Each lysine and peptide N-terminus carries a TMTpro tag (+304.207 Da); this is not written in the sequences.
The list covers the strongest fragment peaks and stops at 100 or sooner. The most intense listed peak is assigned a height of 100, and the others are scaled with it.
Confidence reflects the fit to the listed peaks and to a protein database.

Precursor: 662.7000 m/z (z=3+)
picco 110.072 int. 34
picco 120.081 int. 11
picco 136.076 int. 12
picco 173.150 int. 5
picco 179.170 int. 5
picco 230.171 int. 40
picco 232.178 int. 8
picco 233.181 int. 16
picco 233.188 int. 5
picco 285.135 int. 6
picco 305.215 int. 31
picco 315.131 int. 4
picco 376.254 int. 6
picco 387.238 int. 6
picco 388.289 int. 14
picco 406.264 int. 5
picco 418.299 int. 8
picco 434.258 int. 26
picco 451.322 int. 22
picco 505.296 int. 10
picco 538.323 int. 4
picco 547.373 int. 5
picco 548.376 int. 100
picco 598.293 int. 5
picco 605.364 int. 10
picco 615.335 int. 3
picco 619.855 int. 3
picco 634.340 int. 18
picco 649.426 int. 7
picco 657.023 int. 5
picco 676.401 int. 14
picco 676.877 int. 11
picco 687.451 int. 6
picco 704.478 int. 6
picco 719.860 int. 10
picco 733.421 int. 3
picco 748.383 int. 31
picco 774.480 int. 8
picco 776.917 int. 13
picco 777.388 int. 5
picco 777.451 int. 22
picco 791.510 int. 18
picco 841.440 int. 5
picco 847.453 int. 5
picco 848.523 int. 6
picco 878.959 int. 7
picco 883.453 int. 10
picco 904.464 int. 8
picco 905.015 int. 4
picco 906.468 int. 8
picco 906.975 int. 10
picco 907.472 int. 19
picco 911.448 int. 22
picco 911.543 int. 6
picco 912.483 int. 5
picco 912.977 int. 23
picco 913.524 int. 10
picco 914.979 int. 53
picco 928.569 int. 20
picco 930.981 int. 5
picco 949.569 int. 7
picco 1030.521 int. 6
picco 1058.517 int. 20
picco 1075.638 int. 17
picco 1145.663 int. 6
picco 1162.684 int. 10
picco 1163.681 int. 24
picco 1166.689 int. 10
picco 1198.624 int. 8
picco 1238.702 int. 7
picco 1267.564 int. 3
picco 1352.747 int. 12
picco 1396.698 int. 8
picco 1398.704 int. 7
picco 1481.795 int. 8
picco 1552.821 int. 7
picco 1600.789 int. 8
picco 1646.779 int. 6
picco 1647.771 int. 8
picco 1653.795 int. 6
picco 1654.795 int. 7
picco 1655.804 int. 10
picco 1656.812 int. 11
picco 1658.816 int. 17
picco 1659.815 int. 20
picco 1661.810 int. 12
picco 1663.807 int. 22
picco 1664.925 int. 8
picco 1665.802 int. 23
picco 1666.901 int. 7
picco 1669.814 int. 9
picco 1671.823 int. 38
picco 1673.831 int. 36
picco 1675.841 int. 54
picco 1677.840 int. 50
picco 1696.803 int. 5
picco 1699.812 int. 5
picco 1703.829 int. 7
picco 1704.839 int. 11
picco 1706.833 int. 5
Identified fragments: 451.322: y(1) +K, 548.376: y(2) +P, 704.478: y(3) +R, 791.510: y(4) +S, 928.569: y(5) +H, 1075.638: y(6) +F, 538.323: y(6)++, 1238.702: y(7) +Y, 619.855: y(7)++, 1352.747: y(8) +N, 676.877: y(8)++, 1481.795: y(9) +E, 1552.821: y(10) +A, 776.917: y(10)++, 434.258: b(1) +E, 505.296: b(2) +A, 634.340: b(3) +E, 748.383: b(4) +N, 911.448: b(5) +Y, 1058.517: b(6) +F, 598.293: b(7)++ +H, 719.860: b(9)++ +SR, 687.451: y(3)-NH3, 774.480: y(4)-NH3, 911.543: y(5)-NH3, 406.264: a(1), 883.453: a(5), 1030.521: a(6), 657.023: prec-NH3+++, 315.131: internal AEN, 110.072: imm H, 120.081: imm F, 136.076: imm Y, 305.215: cleaved tag
First choice: EAENYFHSRPK (99%)
PTMs: only the fixed ones; Elemental formula: C77[13C]14H138N20[15N]4O25; Theoretical neutral mass: 1985.0616 Da; Precursor error: +8.3 ppm; Explained intensity: 39%; Backbone bonds with an ion: 10 of 10; Stretches of unproven order: none

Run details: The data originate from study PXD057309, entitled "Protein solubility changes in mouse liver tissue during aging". The biological source of the sample is Mus musculus. Liver fractions run on short gels, in-gel trypsin digestion, TMT 18-plex labelling, pooled, basic pH reverse-phase offline fractionation, nano C18 acidic LC-MS/MS (90 min) in data-dependent HCD mode. Experimental condition: run type: fraction series; material: liver; fraction: 40. Digestion protease: trypsin. Mass spectrometer Orbitrap Exploris 480, fragmentation HCD.